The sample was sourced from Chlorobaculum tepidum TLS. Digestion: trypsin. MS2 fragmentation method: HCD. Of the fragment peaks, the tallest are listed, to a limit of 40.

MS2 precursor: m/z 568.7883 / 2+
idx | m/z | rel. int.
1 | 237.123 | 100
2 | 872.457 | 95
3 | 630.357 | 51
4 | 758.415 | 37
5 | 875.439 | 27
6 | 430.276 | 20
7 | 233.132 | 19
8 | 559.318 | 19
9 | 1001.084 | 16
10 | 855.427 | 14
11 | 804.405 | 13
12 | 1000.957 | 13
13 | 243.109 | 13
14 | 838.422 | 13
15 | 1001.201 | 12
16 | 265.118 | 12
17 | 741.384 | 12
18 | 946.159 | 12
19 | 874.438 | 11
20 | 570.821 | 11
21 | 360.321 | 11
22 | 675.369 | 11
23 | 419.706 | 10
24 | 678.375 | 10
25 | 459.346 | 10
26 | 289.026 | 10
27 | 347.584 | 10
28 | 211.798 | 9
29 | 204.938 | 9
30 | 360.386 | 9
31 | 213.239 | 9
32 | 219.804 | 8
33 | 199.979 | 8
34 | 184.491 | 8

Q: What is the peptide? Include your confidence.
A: TYNQAEALAR (secure, 99%)

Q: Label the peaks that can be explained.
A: 237.12 -> a(2), 243.11 -> internal NQ, 265.12 -> b(2), 430.28 -> y(4), 559.32 -> y(5), 630.36 -> y(6), 741.38 -> y(7)-NH3, 758.42 -> y(7), 855.43 -> y(8)-NH3, 872.46 -> y(8)

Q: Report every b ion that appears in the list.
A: b2.

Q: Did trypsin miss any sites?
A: No site was missed.

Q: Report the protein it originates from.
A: Competence protein (comF, Q8KAZ2), residues 126 to 135.